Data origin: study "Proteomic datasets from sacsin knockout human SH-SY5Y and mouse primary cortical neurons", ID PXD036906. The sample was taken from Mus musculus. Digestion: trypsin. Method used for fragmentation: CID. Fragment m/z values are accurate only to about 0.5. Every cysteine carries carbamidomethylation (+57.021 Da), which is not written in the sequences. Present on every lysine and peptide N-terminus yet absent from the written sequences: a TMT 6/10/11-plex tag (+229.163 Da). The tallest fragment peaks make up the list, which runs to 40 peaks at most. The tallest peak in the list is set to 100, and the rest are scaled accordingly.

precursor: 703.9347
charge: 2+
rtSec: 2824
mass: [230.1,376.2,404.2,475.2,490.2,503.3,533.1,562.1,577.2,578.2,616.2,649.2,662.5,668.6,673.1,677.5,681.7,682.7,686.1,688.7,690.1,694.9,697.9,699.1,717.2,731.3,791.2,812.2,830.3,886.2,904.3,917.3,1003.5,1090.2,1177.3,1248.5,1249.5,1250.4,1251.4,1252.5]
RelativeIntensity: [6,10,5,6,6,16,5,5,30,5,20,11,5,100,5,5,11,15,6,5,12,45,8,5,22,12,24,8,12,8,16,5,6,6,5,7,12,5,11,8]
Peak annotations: 694.9 = p-H2O²⁺; 577.2 = y3; 791.2 = y5; 717.2 = b5; 616.2 = b4; 503.3 = b3; 904.3 = y6; 690.1 = y4; 830.3 = b6; 376.2 = y1; 886.2 = y6-H2O; 812.2 = b6-H2O; 1003.5 = y7; 475.2 = a3; 490.2 = y2; 699.1 = b5-H2O; 917.3 = b7; 578.2 = y3 iso1
Best match: SSVLTISNK, 99%
Precursor error: +0.2 ppm; Cleavages seen: 7 of 8; Protein: Nuclear pore complex protein Nup214 (Nup214, Q80U93); Residues: 39-47; Taxon: Mus musculus; Order taken from the database: S1-S2